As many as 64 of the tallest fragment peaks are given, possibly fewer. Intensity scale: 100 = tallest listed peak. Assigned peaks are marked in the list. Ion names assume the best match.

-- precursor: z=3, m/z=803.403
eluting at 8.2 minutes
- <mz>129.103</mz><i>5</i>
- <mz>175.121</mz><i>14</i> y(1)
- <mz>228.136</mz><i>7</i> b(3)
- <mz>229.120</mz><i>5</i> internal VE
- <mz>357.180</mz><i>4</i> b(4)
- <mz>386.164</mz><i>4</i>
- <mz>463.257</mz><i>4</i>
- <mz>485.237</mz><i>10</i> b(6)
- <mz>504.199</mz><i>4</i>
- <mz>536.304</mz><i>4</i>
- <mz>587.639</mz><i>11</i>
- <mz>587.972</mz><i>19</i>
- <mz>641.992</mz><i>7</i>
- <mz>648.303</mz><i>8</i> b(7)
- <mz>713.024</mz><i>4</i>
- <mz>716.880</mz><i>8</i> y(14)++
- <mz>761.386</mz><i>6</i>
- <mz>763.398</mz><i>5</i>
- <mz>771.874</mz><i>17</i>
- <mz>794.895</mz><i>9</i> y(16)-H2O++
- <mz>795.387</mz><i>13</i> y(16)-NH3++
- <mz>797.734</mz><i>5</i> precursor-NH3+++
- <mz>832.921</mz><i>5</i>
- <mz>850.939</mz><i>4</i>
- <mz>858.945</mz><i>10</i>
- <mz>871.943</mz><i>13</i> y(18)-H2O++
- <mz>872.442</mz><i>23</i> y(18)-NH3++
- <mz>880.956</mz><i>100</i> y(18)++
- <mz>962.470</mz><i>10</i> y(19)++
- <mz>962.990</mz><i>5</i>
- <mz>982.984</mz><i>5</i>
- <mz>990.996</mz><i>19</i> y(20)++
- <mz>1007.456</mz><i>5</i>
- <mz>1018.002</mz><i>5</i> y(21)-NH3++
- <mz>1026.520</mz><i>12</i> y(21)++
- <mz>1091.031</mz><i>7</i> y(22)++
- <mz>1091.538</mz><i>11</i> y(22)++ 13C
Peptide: GAVEAGYPGSSPAGHPGSSRPGTRR, probability 90%
Modified residues: none; Explained intensity: 69%; Bonds covered: 7 of 24; Protein: Septum formation initiator (DEACI_0196, A0A8S0Y4E2); Observed mass: 2407.187 Da

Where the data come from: The sample analysed here came from Acididesulfobacillus acetoxydans. Conditions of this sample: strain: DSM 29876; material: cells; medium: anoxic basal medium with glycerol and yeast extract; time: mid-exponential phase; treatment: sulfate as electron acceptor (20 mM sulfate). Proteolytic enzyme: trypsin. Measured on Orbitrap Exploris 480 (HCD).